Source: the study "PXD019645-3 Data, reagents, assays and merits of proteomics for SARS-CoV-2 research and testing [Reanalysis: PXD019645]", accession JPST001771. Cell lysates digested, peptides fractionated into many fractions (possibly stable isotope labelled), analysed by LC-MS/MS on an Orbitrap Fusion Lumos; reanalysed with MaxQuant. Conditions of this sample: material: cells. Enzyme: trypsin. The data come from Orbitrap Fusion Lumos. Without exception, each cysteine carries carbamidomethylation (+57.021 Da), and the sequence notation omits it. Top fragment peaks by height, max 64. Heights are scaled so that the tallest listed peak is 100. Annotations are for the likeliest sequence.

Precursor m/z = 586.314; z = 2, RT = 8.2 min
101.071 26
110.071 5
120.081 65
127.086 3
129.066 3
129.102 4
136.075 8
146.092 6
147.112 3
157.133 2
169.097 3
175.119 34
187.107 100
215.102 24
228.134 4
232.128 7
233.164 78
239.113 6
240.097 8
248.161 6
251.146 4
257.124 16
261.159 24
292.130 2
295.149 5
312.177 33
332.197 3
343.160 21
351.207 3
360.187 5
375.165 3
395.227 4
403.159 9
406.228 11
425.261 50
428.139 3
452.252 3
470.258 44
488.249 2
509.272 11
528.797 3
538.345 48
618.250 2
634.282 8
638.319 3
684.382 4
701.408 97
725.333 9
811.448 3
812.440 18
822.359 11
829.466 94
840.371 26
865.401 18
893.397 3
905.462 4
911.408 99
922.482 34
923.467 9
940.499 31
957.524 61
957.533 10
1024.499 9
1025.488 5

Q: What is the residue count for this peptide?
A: 9 residues.

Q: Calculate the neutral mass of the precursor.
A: The neutral mass is 1170.613 Da, from (m/z − 1.00728) × 2.

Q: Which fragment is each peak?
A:
y1 175.12
y2 312.18
y3 425.26
y4 538.35
y5 701.41
y5²⁺ 351.21
y6 829.47
y7 957.52
y8²⁺ 528.80
b2 215.10
b3 343.16
b5 634.28
y2-NH3 295.15
y5-NH3 684.38
y6-NH3 812.44
y7-NH3 940.50
a2 187.11
internal-VQ 228.13
internal-QQ 257.12
internal-QY 292.13
immonium Q 101.07
immonium H 110.07
immonium Y 136.08

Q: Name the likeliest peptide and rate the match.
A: {"DVQQYILHR": "almost certain"}

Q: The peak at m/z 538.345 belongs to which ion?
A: m/z: 538.345 | Ion: y4 | Description: the last 4 residues (ILHR), charge 1+

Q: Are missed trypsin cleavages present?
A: No missed sites.